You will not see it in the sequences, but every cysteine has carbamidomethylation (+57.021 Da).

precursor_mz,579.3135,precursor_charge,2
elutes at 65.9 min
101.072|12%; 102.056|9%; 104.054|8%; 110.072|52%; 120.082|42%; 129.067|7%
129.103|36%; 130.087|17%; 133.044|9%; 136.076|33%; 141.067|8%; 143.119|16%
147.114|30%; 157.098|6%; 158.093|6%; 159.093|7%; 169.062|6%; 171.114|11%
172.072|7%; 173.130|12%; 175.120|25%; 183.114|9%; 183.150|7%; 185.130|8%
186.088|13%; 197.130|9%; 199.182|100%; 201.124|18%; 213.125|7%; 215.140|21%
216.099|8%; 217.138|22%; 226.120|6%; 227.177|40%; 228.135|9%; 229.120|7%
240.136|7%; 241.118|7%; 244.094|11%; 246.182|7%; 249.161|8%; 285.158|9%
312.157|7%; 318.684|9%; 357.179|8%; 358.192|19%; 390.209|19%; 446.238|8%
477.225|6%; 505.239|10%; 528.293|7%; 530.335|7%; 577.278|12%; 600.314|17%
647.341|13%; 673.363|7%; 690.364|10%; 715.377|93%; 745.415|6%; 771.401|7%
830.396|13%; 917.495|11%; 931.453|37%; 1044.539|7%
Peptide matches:
* ILTDPLDSQR (0.99)
PTMs: none
Molecular formula: C49H84N14O18
Calculated mass: 1156.6088 Da
Precursor mass error: +3.1 ppm
Intensity explained: 37%
Protein match: Transmembrane protein 135 N-terminal domain-containing protein (CAALFM_C205820WA, A0A1D8PHH8)
Organism: Candida albicans
Order not shown by the fragments: T3-D4, P5-L6, S8-Q9
Peak identities:
101.072 → immonium Q
158.093 → y1-NH3+
175.120 → y1+
199.182 → a2+
227.177 → b2+
358.192 → y6++
390.209 → y3+
505.239 → y4+
600.314 → y5-H2O+
715.377 → y6+
931.453 → y8+
1044.539 → y9+

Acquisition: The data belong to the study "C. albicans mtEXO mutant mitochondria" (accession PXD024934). Organism(s): Candida albicans. Experimental condition: material: isolated mitochondria; extract: FASP trypsin digest. Digest: trypsin. Instrument: LTQ Orbitrap Elite; fragmentation: HCD.